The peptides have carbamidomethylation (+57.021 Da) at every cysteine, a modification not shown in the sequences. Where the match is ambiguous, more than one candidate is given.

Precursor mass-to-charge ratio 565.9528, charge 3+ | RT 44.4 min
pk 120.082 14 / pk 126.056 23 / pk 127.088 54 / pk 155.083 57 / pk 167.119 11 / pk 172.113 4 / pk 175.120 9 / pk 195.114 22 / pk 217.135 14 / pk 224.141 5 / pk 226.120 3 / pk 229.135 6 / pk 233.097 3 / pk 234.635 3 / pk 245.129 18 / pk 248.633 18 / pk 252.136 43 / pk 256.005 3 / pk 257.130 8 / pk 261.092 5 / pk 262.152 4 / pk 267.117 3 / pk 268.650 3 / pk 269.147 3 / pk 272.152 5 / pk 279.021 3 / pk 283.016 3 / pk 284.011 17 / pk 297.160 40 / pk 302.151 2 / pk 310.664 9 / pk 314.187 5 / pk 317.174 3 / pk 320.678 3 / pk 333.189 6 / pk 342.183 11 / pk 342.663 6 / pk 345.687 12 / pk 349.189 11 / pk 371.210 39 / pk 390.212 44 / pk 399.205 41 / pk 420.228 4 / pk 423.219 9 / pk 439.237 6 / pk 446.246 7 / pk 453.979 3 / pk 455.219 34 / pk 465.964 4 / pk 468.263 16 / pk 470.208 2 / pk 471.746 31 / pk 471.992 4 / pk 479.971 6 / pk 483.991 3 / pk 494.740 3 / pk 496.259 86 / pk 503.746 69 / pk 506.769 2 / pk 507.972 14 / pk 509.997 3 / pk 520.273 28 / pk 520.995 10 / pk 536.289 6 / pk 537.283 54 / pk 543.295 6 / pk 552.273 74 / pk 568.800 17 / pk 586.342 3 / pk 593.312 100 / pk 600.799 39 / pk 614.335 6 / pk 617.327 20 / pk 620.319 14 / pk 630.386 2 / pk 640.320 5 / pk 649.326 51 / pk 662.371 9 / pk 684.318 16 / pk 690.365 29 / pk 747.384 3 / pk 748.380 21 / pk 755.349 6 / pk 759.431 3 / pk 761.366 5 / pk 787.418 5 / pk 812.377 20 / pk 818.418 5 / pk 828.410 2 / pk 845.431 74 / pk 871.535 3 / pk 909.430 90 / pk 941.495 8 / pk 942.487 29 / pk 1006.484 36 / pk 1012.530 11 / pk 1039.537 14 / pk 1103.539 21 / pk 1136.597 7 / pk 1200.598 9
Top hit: GPPFPPPPPGAM(ox)FGASR
Confidence in the match: tentative, 60%
Alternatives: PGPFPPPPPGAM(ox)FGASR (tentative, 40%)
Two adjacent residues could be the other way round.
Neutral mass: 1694.837 Da
Peak annotations for the first candidate: y1 (175.12), y2 (262.15), y3 (333.19), y4 (390.21), y5 (537.28), y5^2+ (269.15), y6 (684.32), y6^2+ (342.66), y7 (755.35), y8 (812.38), y9 (909.43), y9^2+ (455.22), y10 (1006.48), y10^2+ (503.75), y11 (1103.54), y11^2+ (552.27), y12 (1200.60), y12^2+ (600.80), y13^2+ (649.33), b2 (155.08), b3 (252.14), b4 (399.21), b5 (496.26), b6 (593.31), b7 (690.37), b8 (787.42), b10 (941.50), b11 (1012.53), y2-NH3 (245.13), y6-CH4SO (620.32), y6-CH4SO^2+ (310.66), y8-CH4SO (748.38), y9-CH4SO (845.43), y9-CH4SO^2+ (423.22), y10-CH4SO (942.49), y10-CH4SO^2+ (471.75), y10-H2O^2+ (494.74), y11-CH4SO (1039.54), y11-CH4SO^2+ (520.27), y12-CH4SO (1136.60), y12-CH4SO^2+ (568.80), y13-CH4SO^2+ (617.33), y13-H2O^2+ (640.32), a2 (127.09), a3 (224.14), a4 (371.21), a5 (468.26), a7 (662.37), int. PP-CO (167.12), int. PP (195.11), int. PGA (226.12), int. PPF (342.18), int. PPPG (349.19), int. PPPGA (420.23), int. PPFP (439.24), int. PPPPG (446.25), int. PPGAM(ox) (470.21), int. PPFPP (536.29), int. PPPPPG (543.30), imm F (120.08)

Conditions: The sample derives from Homo sapiens. Enzymatic digestion was performed using trypsin. How were the ions fragmented? By HCD.